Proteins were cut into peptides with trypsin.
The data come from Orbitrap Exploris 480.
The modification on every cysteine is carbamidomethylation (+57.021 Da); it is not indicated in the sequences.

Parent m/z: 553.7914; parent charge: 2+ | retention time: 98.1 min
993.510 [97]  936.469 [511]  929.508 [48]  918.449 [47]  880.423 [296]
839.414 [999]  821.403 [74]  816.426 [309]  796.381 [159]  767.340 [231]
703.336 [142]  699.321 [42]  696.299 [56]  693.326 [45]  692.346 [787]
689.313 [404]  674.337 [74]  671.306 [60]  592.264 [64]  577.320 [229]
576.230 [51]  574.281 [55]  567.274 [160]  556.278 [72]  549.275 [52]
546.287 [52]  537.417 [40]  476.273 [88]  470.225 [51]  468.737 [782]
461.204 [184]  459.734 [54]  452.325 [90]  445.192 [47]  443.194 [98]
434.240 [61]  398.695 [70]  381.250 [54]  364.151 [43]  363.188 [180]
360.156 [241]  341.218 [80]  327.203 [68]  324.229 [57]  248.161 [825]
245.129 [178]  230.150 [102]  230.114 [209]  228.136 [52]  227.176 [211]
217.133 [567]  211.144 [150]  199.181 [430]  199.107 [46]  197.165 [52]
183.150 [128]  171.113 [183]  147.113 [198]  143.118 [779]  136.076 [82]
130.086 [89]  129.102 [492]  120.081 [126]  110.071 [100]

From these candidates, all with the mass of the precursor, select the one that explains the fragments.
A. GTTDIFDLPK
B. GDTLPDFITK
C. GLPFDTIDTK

Answer: C, GLPFDTIDTK. Matched b and y ion counts: 1 for A, 2 for B and 10 for C.

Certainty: firm
Fragment matches: {"y1+": 147.113, "y2+": 248.161, "y3+": 363.188, "y4+": 476.273, "y5+": 577.320, "y6+": 692.346, "y7+": 839.414, "y8+": 936.469, "y8++": 468.737, "b2+": 171.113, "y1-H2O+": 129.102, "y1-NH3+": 130.086, "y2-H2O+": 230.150, "y6-H2O+": 674.337, "y7-H2O+": 821.403, "y8-H2O+": 918.449, "y8-H2O++": 459.734, "a2+": 143.118, "internal LP-CO": 183.150, "internal LP": 211.144, "internal PF-CO": 217.133, "internal PF": 245.129, "internal PFD": 360.156, "internal FDT": 364.151, "internal DTID": 445.192, "internal PFDT": 461.204, "internal PFDTID": 689.313, "F immonium": 120.081}
Likely interfering peptide: ILIAM(ox)DWTK (2+), giving b2+ 227.176, y3+ 434.240, y5+ 696.299, y6+ 767.340, y7+ 880.423, y8+ 993.510